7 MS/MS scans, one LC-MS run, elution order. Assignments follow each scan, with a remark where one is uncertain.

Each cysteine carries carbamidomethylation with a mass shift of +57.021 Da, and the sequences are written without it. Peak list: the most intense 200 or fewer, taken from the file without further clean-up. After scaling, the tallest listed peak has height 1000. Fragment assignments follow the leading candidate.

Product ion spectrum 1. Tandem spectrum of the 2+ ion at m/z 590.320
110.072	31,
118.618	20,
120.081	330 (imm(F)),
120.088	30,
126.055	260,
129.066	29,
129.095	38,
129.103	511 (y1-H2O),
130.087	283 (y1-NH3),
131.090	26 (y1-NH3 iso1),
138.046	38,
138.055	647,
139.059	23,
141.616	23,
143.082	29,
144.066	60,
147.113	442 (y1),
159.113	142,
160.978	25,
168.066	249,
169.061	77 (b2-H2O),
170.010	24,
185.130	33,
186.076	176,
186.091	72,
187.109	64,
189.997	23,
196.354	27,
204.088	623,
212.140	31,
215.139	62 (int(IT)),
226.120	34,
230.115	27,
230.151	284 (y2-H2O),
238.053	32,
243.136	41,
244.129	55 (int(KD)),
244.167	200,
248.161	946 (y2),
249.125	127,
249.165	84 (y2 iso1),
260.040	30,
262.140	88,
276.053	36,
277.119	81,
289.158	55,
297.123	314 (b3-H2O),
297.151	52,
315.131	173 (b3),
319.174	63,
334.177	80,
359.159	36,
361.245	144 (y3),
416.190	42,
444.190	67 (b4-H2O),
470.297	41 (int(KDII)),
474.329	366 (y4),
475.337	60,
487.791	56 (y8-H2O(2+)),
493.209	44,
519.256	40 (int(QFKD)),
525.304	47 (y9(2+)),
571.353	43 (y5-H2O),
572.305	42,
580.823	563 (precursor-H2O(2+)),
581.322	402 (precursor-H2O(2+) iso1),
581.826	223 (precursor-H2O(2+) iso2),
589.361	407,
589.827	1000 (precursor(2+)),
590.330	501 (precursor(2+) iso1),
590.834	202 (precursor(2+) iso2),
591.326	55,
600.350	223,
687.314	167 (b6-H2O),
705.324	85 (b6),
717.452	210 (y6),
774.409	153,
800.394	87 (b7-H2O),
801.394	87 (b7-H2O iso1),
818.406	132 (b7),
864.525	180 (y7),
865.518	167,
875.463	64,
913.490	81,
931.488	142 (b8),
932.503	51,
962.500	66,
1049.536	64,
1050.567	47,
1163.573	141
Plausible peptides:
  EGQFKDIITK as its M+1 isotope, probable

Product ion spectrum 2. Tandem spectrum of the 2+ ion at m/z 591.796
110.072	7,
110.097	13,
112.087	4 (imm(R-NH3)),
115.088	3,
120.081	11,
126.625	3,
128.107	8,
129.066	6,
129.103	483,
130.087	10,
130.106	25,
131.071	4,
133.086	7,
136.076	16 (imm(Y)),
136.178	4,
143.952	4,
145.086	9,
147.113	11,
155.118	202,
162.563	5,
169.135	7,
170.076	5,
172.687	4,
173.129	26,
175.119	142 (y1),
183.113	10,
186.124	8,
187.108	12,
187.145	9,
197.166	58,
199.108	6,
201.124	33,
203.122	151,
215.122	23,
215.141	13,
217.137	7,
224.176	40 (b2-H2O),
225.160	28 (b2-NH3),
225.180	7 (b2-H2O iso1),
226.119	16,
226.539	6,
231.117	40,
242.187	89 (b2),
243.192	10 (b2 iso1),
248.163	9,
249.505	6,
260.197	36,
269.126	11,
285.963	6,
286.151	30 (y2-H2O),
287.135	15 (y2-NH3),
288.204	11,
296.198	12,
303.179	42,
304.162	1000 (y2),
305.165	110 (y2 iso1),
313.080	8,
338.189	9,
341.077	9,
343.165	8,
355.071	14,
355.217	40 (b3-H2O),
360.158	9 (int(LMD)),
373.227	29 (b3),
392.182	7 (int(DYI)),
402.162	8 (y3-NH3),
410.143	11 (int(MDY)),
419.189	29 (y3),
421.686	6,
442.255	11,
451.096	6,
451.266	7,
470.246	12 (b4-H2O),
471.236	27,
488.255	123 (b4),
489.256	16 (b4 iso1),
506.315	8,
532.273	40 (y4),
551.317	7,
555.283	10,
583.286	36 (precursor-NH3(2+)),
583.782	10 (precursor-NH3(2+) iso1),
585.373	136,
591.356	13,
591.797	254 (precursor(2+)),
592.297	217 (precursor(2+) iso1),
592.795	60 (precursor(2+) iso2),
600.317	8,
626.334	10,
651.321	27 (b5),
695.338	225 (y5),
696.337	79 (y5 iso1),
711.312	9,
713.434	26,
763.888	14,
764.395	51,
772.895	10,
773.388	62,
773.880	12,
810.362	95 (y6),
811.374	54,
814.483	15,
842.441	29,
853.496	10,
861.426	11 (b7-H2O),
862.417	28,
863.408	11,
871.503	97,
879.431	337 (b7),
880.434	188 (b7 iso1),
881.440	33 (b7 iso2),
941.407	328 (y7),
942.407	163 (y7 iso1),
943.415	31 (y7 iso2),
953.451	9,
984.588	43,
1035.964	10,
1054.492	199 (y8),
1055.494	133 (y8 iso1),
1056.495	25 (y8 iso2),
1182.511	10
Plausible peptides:
  KLMDYIDQ(deam)R, secure
Protein match: ATPase PAAT (PAAT, Q9H8K7)
Taxon: Homo sapiens

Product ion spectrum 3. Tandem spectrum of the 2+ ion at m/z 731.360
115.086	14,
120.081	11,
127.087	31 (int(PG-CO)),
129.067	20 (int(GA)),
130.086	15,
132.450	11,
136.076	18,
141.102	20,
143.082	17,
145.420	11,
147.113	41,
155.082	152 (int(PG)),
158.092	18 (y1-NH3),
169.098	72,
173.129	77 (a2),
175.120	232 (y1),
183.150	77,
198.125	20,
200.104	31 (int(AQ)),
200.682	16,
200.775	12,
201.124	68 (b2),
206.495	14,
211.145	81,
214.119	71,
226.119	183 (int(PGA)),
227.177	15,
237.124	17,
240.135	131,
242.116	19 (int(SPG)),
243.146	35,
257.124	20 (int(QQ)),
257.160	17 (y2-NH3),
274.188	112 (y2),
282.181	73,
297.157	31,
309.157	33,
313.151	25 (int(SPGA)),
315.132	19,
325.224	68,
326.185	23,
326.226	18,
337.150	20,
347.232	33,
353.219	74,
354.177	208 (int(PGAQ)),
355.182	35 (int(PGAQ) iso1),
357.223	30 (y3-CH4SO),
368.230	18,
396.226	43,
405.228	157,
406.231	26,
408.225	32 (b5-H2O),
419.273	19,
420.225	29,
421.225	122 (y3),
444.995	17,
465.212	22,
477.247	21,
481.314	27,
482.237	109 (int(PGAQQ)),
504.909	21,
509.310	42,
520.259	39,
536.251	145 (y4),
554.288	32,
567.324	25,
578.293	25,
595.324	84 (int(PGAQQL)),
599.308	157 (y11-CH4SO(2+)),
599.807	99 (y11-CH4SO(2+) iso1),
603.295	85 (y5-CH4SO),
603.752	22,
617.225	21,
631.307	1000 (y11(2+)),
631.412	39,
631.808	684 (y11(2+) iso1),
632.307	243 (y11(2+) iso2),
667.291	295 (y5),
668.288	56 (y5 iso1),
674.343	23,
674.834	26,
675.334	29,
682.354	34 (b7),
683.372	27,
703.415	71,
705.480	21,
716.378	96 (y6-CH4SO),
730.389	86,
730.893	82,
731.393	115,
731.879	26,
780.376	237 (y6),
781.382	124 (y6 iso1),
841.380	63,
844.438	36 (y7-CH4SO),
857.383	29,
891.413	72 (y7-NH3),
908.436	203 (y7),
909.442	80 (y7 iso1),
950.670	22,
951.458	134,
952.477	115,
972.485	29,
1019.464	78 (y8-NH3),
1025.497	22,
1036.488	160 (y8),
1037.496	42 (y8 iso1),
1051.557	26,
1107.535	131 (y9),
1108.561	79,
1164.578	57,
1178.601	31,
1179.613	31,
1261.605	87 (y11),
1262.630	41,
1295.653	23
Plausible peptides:
  LSPGAQQLMDM(ox)VR, uncertain
  LSPGAQQLM(ox)DMVR, outside chance
Same sequence; the site is what is uncertain.
Protein match: ATPase PAAT (PAAT, Q9H8K7)
Taxon: Homo sapiens

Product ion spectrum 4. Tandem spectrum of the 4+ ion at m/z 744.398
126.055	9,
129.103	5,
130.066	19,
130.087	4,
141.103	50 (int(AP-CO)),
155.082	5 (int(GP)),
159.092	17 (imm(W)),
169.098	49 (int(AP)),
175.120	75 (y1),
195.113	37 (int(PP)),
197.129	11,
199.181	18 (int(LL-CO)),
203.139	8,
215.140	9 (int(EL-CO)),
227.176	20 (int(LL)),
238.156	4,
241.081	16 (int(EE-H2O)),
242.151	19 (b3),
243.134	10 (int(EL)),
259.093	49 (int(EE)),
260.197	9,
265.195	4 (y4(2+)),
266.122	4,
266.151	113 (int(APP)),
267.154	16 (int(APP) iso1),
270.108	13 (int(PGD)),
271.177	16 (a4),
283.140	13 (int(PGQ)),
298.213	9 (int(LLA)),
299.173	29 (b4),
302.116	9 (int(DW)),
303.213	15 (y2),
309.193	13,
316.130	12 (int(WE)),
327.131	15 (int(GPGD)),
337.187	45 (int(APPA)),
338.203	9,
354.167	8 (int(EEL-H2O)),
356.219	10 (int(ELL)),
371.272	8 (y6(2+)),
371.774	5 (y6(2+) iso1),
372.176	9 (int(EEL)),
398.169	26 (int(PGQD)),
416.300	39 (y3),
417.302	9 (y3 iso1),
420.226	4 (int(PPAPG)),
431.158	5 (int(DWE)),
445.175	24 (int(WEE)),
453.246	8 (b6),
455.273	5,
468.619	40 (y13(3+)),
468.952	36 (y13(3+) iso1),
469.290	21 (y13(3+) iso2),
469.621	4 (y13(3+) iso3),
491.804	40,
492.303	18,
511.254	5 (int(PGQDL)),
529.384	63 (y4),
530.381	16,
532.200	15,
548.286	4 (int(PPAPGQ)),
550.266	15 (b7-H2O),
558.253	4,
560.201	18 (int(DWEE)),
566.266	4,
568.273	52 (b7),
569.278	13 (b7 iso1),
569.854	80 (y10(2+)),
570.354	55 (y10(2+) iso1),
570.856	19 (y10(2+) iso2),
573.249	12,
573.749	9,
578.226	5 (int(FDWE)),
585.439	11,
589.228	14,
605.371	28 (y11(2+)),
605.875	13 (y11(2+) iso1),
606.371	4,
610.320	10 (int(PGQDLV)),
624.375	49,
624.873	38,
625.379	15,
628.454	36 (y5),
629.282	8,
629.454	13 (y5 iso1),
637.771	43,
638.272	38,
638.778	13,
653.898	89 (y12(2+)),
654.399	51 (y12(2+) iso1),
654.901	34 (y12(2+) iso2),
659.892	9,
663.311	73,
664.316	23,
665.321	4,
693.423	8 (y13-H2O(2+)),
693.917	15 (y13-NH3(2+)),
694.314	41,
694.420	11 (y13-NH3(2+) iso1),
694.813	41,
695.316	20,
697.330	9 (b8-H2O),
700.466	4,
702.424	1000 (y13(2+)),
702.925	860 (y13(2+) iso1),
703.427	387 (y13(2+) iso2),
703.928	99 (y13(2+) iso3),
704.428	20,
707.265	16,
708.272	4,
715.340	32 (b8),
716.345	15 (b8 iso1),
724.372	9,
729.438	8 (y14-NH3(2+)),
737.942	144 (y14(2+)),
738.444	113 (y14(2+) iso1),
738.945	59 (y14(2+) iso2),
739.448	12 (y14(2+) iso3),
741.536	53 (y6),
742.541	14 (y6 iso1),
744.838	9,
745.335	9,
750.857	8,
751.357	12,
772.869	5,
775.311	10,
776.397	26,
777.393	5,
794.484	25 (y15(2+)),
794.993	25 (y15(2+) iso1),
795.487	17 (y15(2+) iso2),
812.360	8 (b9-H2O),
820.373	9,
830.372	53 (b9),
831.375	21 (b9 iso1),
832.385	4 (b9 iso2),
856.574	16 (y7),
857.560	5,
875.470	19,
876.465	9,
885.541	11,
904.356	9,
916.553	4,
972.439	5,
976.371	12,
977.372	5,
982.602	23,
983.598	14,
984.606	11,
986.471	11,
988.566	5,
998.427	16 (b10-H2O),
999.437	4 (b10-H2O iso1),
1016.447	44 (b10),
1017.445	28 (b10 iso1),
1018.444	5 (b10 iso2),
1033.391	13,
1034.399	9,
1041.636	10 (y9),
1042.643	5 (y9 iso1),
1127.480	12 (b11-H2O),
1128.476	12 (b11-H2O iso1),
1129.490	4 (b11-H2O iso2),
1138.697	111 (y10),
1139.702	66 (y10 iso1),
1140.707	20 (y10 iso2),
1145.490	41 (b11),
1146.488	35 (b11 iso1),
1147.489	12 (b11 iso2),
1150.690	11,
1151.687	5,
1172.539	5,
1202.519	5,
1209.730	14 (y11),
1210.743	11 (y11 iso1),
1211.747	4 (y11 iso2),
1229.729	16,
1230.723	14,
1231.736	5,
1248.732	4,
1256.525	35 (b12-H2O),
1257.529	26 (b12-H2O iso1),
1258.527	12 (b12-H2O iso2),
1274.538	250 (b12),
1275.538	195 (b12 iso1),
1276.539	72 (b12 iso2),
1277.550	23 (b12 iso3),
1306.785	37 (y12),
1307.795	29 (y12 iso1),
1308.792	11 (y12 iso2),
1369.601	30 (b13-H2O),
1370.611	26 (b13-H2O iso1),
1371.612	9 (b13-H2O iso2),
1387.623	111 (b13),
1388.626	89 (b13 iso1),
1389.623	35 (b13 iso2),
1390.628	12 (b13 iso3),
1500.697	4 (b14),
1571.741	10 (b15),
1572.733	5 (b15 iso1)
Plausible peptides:
  AGLGPGDFDWEELLAPPAPGQDLVILKR, secure
Protein match: ATPase PAAT (PAAT, Q9H8K7)
Taxon: Homo sapiens

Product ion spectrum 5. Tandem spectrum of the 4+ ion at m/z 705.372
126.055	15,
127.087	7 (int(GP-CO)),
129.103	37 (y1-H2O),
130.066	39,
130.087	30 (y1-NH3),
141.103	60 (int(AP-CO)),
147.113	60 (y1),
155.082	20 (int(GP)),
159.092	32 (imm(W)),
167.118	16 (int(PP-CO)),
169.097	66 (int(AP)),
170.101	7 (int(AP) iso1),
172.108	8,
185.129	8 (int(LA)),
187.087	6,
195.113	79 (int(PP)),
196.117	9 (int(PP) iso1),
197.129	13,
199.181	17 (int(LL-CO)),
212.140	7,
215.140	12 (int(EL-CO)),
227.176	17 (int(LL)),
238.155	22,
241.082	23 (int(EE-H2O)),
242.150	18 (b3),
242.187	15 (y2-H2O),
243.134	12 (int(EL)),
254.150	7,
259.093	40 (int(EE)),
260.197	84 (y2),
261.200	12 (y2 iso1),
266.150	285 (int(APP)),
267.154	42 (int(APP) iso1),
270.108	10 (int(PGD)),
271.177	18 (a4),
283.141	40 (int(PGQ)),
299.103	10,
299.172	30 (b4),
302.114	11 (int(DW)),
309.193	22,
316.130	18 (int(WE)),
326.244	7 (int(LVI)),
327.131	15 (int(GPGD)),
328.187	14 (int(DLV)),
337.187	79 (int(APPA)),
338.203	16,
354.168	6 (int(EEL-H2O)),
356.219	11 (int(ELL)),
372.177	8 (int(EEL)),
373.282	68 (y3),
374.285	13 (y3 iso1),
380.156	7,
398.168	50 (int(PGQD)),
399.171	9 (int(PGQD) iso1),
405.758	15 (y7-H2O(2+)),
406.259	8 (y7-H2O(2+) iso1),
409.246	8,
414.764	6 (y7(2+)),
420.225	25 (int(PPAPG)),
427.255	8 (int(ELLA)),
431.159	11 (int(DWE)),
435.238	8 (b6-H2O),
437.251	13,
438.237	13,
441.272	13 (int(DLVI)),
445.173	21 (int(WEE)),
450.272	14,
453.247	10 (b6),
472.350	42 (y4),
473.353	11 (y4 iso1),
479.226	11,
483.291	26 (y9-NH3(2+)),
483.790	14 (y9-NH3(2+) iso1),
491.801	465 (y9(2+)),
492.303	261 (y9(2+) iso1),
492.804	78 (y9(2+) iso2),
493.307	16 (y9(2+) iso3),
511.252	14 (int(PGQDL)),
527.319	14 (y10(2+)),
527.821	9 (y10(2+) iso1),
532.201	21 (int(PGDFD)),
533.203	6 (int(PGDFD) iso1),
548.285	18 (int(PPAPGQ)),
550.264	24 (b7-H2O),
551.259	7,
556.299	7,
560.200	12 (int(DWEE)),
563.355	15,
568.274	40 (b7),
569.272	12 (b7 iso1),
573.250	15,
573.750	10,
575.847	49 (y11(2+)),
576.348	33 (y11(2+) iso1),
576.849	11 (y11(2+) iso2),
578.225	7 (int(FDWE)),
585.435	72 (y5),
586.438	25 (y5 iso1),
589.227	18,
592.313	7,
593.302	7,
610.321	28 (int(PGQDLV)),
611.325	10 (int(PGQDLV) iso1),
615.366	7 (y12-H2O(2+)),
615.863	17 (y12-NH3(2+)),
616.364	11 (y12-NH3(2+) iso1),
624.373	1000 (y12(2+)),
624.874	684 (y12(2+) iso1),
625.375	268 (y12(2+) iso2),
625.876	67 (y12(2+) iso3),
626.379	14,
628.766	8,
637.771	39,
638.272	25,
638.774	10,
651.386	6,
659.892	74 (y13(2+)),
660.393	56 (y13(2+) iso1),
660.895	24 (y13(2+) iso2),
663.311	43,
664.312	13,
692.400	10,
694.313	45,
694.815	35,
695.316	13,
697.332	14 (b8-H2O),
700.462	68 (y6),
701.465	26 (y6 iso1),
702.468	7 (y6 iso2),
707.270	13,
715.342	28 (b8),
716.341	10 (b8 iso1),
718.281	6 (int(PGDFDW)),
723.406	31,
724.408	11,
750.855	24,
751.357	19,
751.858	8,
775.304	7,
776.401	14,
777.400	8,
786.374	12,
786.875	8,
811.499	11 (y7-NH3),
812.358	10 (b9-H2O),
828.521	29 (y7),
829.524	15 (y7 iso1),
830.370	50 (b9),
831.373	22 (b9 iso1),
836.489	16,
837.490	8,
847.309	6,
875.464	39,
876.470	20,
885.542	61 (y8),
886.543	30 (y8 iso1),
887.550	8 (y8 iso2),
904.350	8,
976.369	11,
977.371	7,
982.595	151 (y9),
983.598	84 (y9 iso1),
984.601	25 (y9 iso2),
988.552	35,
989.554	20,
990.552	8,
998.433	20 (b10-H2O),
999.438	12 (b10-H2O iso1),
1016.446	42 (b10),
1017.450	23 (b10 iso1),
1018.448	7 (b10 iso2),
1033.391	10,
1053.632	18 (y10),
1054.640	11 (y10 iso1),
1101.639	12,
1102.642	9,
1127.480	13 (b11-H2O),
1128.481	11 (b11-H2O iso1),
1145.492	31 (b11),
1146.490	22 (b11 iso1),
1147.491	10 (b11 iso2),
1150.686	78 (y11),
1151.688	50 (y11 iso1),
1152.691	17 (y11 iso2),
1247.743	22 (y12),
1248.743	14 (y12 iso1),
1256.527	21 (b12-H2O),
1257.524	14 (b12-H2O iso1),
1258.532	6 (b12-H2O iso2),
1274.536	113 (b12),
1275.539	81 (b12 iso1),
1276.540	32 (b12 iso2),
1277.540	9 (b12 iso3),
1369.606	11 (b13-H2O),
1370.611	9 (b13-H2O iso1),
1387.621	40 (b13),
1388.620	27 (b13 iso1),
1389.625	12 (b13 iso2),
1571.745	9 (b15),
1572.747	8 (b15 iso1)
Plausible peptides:
  AGLGPGDFDWEELLAPPAPGQDLVILK, secure
Protein match: ATPase PAAT (PAAT, Q9H8K7)
Taxon: Homo sapiens

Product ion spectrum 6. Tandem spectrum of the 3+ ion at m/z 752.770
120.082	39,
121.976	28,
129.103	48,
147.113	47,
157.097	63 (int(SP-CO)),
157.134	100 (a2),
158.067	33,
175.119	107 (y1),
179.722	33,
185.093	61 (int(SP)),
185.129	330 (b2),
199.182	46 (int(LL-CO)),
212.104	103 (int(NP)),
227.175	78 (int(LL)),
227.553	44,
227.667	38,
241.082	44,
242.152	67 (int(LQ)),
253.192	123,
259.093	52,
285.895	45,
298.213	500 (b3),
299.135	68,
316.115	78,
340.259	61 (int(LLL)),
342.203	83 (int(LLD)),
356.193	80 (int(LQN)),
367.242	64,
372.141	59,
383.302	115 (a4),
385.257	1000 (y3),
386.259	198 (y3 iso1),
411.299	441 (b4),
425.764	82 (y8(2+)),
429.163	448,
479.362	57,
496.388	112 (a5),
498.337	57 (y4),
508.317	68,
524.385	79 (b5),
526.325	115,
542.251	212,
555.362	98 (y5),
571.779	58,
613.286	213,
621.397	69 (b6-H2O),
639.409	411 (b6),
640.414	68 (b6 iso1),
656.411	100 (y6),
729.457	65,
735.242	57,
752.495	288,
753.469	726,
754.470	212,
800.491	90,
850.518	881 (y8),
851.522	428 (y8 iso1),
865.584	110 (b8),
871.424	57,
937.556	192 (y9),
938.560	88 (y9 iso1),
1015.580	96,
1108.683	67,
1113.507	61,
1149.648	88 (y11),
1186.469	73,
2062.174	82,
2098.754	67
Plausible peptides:
  IALLLDLLQNPN(deam)SPPTGIPLR, uncertain
  IALLLDLLQN(deam)PNSPPTGIPLR, outside chance
  IALLLDLLQ(deam)NPNSPPTGIPLR, outside chance
Same sequence; the site is what is uncertain.
Protein match: ATPase PAAT (PAAT, Q9H8K7)
Taxon: Homo sapiens

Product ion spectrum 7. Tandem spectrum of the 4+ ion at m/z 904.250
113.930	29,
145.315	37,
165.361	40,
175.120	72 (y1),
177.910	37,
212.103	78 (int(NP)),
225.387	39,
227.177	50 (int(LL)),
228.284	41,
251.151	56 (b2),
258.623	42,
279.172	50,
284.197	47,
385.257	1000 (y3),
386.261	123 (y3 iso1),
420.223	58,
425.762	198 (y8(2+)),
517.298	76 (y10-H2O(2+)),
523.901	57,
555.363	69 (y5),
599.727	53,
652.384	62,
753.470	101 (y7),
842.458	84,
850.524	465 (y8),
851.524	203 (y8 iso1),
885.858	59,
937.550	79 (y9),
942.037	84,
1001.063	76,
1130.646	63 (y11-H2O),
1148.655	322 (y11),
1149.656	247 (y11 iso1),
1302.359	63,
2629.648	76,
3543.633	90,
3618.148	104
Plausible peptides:
  IHELQEHIDDKIALLLDLLQNPNSPPTGIPLR as its M+1 isotope, favoured
  IHELQ(deam)EHIDDKIALLLDLLQNPNSPPTGIPLR, outside chance
  IHELQEHIDDKIALLLDLLQN(deam)PNSPPTGIPLR, outside chance
Protein match: ATPase PAAT (PAAT, Q9H8K7)
Taxon: Homo sapiens

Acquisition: The specimen is from Homo sapiens. Protease: trypsin. Fragmentation = HCD.